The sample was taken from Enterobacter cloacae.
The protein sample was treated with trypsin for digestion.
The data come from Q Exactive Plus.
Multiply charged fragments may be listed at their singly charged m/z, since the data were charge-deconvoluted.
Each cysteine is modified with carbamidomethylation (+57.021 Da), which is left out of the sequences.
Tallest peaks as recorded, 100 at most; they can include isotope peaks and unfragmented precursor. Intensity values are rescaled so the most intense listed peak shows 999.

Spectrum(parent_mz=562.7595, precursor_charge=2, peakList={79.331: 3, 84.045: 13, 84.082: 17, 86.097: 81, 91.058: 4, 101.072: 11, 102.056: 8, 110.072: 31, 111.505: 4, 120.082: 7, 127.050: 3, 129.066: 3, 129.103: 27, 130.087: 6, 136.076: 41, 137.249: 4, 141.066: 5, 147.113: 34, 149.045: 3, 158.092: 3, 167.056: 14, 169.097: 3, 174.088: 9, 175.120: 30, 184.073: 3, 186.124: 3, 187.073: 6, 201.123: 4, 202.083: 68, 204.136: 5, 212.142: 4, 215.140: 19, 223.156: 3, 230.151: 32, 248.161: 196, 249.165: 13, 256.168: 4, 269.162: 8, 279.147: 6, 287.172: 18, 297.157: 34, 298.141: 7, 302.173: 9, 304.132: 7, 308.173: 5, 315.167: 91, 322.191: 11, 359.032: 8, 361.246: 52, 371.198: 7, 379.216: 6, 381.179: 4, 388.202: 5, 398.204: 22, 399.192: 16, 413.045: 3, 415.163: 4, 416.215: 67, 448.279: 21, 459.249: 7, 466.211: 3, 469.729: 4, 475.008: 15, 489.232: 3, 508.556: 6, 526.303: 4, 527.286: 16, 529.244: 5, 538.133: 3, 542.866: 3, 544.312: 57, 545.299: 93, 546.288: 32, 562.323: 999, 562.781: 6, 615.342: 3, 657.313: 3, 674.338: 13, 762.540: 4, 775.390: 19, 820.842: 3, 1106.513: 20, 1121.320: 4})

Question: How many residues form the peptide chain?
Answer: The peptide has 9 residues.

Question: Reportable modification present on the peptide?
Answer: Modifications to report: none.

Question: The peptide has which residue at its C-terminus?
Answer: Arginine (R).

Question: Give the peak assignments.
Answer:
y1	175.120
y2	322.191
y3	459.249
y4	546.288
y5	674.338
y6	775.390
y6(2+)	388.202
y7(2+)	469.729
b2	187.073
y1-NH3	158.092
y5-NH3	657.313
y8-H2O(2+)	489.232
a1	102.056
immonium E-H2O	84.045
immonium Q	101.072
immonium H	110.072
immonium F	120.082
immonium Y	136.076

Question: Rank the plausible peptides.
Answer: EGYTQSHFR (confidence 0.99)

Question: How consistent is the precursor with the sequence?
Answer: The deviation from the calculated m/z of 562.7596 is -0.2 ppm.

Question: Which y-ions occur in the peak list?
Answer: y1, y2, y3, y4, y5, y6 and y7.

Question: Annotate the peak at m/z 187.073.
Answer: The annotation at m/z 187.073 is b2, which stands for the first 2 residues (EG), charge 1+.

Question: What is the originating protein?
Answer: Aminoalkylphosphonic acid N-acetyltransferase (WP5S18C02_03790, A0A6S5JGZ2), residues 131 to 139 (other genes whose proteins hold it: 7).